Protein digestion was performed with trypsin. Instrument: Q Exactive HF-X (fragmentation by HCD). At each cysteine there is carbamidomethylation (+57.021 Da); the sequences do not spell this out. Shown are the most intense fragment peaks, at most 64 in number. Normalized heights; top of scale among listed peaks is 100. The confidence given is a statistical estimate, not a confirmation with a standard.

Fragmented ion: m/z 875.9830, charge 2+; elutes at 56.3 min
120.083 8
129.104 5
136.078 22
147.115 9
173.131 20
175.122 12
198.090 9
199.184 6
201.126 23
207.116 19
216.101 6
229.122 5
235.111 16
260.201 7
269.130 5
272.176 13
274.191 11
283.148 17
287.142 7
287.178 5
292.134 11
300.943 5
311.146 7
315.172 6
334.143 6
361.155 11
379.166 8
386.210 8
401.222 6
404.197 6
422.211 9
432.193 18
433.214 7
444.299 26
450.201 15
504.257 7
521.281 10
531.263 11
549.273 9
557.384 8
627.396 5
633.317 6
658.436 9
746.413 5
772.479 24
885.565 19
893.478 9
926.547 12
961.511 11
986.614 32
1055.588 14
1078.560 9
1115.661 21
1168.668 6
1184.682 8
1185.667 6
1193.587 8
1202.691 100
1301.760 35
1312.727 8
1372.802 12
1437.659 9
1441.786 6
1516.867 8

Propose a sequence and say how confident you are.
  AYGSAVSETLNTIGIVR	99%

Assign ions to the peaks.
ion	m/z
y11	1202.691
y12	1301.760
y9	986.614
y4	444.299
y7	772.479
immonium Y	136.078
y10	1115.661
y8	885.565
a2	207.116
b5-H2O	432.193
b2	235.111
b5	450.201
y1	175.122
y13	1372.802
b4-H2O	361.155
y2	274.191
b3	292.134
b6-H2O	531.263
a6	521.281
b6	549.273
y6	658.436
internal-NT-H2O	198.090
a5	422.211
y15	1516.867
b4	379.166
internal-NTIG	386.210
y11-H2O	1184.682
y5	557.384
internal-GSAV	315.172
internal-NT	216.101
y11-NH3	1185.667

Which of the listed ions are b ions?
b2, b3, b4, b5 and b6.

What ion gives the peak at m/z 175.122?
The ion y1 accounts for m/z 175.122: the last residue (R), charge 1+.

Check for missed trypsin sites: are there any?
No site was missed.